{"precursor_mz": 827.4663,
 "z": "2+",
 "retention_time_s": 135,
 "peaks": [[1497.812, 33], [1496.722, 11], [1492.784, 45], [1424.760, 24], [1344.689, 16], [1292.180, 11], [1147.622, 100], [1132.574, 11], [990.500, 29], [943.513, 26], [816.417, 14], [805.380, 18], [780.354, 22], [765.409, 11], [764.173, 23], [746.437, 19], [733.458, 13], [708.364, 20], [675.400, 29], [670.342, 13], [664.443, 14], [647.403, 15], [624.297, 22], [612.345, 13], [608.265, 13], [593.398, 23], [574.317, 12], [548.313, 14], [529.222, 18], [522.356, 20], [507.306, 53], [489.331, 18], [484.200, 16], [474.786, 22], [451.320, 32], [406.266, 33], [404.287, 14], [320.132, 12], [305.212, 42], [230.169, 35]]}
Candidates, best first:
1) [+304.2071]-TTPAAEDAAAK[+304.2071] (99%)
Formula: C59[13C]14H122N14[15N]4O24 | Calculated mass: 1652.9230 Da | Explained intensity: 47% | Cleavages seen: 8 of 10 | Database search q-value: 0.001 | Source protein: Neuromodulin (GAP43, P17677) | Protein's organism: Homo sapiens | Stretches of unproven order: P3-A4, E6-D7
Labelled peaks: 451.320 y1 | 522.356 y2 | 593.398 y3 | 664.443 y4 | 1147.622 y9 | 574.317 y9^2 | 406.266 b1 | 507.306 b2 | 675.400 b4 | 746.437 b5 | 990.500 b7 | 1132.574 b9 | 647.403 y4-NH3 | 305.212 whole tag

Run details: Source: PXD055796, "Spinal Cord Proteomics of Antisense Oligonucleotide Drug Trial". Sample source (organism): Homo sapiens. The sample was digested using trypsin. Acquisition: HCD on Orbitrap Astral.